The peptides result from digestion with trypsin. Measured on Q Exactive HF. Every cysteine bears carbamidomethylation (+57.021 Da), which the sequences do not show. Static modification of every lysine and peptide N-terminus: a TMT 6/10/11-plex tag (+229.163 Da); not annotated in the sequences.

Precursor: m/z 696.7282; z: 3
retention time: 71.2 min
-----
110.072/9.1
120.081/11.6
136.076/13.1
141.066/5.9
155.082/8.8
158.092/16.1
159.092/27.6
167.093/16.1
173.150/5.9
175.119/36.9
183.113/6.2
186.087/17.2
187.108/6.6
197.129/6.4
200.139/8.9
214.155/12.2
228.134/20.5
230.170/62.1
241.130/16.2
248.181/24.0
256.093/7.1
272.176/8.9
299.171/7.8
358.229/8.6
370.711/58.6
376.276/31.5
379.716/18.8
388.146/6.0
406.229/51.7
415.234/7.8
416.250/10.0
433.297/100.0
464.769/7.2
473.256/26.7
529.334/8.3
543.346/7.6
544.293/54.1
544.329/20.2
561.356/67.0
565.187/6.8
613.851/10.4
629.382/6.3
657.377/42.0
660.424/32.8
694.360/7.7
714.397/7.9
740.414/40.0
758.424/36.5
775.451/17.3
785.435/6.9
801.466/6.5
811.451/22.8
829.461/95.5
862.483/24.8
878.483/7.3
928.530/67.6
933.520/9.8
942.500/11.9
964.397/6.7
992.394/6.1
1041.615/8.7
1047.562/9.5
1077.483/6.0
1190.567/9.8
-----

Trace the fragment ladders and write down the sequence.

Precursor m/z 696.7282 at 3+ works out to 2087.163 Da neutral mass.

y ions read from the C-terminal end; the starting point is water plus a proton (19.018):
y1 376.276: +357.258 = K(+229.16)
y2 433.297: +57.021 = G
y3 561.356: +128.059 = Q
y4 660.424: +99.068 = V
y5 775.451: +115.027 = D
y6 862.483: +87.032 = S
y7 933.520: +71.037 = A
y8 1047.562: +114.042 = N
From the last y ion up to MH+: 1040.61 = residues left unassigned

We read the b series from the N-terminus, starting from a proton (1.007):
b1 358.229: +357.222 = Q with the terminal +229.16
b2 473.256: +115.027 = D
b3 544.293: +71.037 = A
b4 657.377: +113.084 = L/I
b5 758.424: +101.047 = T
b6 829.461: +71.037 = A
b7 928.530: +99.069 = V
b8 1041.615: +113.085 = L/I

Matched to QDAITAVINASDVQGK, 2087.163 Da calc. The mass differences alone cannot distinguish L from I.

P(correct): 0.99
Peak labels: internal NA-28 (158.09), internal NA (186.09), internal IN-28 (200.14), internal IN (228.13), tag ion (230.17), internal INA (299.17), b1 (358.23), y1 (376.28), y5-17^2 (379.72), internal NASD (388.15), y2 (433.30), b2 (473.26), y3-18 (543.35), b3 (544.29), y3-17 (544.33), y3 (561.36), a4 (629.38), b4 (657.38), y4 (660.42), b5-18 (740.41), b5 (758.42), y5 (775.45), a6 (801.47), b6-18 (811.45), b6 (829.46), y6 (862.48), b7 (928.53), y7 (933.52), b8 (1041.62), y8 (1047.56)